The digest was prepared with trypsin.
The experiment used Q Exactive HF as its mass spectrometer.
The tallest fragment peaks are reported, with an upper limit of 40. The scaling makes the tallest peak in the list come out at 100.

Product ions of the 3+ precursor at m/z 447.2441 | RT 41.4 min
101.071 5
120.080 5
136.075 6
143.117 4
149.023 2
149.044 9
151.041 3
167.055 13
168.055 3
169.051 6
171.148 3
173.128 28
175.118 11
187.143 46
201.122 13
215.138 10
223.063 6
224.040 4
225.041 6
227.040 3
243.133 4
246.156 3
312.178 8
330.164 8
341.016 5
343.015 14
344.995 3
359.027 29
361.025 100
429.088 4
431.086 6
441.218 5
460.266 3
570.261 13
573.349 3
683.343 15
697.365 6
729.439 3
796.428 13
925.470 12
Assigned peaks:
175.12,y1
187.14,a2
215.14,b2
312.18,y2
330.16,internal SLE
441.22,y3
570.26,y4
683.34,y5
796.43,y6
925.47,y7
Sequence: TLSLELLEEHR (prob. 99%)
PTMs: none
Error: -2.9 ppm
Intensity explained: 32%
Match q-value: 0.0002
Neutral mass: 1338.710 Da